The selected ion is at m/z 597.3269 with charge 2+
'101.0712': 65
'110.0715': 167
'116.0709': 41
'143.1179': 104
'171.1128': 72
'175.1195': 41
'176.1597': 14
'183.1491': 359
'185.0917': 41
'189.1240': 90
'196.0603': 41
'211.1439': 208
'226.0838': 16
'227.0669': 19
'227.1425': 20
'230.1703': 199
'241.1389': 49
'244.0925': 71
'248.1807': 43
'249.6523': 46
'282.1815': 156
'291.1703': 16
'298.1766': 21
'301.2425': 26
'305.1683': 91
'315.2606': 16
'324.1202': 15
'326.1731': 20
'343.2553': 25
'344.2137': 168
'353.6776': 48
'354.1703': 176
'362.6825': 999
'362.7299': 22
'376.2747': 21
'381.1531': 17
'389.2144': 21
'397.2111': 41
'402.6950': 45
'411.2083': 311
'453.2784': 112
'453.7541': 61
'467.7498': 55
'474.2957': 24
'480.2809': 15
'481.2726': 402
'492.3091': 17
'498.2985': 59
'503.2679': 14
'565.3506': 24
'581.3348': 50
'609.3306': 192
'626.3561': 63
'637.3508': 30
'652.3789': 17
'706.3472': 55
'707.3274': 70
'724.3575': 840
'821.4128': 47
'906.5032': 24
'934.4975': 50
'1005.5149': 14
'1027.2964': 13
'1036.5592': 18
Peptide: [TMT6plex]-NHQDPLAVA
P(correct): 0.99
Modifications: a TMT 6/10/11-plex tag on the N-terminus | Calculated mass: 1192.6403 Da | Precursor mass error: -0.9 ppm | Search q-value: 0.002 | From protein: 5'-AMP-activated protein kinase catalytic subunit alpha-1 (PRKAA1, Q13131) | Residues: 326-334 | Protein's organism: Homo sapiens | Neutral mass: 1192.639 Da | Residues whose order the peaks leave open: V8-A9
Fragment matches: y2 = 189.12, b1 = 344.21, b2 = 481.27, b3 = 609.33, b4 = 724.36, b4++ = 362.68, b5 = 821.41, b5++ = 411.21, b6 = 934.50, b6++ = 467.75, b7++ = 503.27, y2-H2O = 171.11, b4-H2O = 706.35, b4-NH3 = 707.33, b4-H2O++ = 353.68, b4-NH3++ = 354.17, b5-NH3++ = 402.70, a2 = 453.28, a3 = 581.33, a6 = 906.50, internal PL-CO = 183.15, internal PL = 211.14, internal QD = 244.09, internal PLA = 282.18, internal DPL = 326.17, internal HQD = 381.15, internal DPLA = 397.21, imm Q = 101.07, imm H = 110.07, intact tag = 230.17

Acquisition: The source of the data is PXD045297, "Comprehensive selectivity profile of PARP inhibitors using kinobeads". Sample source (organism): Homo sapiens. Sample conditions: material: lysate mix of HEK293, K-562, HepG2 cells and placenta; method: kinobeads pull-down, TMT labelled. Proteins were subjected to digestion with trypsin.